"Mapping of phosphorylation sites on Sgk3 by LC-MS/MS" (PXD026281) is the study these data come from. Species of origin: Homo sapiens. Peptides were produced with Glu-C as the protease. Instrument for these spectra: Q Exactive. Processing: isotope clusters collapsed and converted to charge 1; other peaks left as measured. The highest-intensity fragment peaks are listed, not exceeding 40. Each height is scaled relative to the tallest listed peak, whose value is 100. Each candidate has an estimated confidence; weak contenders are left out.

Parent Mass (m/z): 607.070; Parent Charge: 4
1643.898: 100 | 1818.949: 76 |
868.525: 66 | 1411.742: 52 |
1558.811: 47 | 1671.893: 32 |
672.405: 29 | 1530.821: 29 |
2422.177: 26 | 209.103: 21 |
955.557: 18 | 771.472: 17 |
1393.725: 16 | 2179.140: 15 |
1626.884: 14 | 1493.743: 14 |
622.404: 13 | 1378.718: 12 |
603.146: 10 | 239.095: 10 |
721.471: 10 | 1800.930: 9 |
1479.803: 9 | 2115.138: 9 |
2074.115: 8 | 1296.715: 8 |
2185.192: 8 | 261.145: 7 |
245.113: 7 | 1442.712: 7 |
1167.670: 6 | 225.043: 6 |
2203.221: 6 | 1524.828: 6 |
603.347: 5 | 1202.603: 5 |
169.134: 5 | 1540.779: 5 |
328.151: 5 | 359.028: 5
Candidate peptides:
1. HAHNM(ox)RVM(ox)KFSVSPVVRVAVE, 90%
Modifications: oxidation on M5 and oxidation on M8
Matched intensity: 27%
From protein: Elongation factor 2 (EEF2, P13639)
Protein positions: 490-510
Organism: Homo sapiens
Precursor neutral mass: 2424.251 Da
Order not fixed by the main ion series: H1-A2, H3-V12, V16-A19, V20-E21
Explained peaks: y8 868.525; y6 672.405; b2 209.103; y9 955.557; y7 771.472; b19 2179.140; b13-64 1493.743; int. PVVRVA 622.404; b19-64 2115.138; b3-18 328.151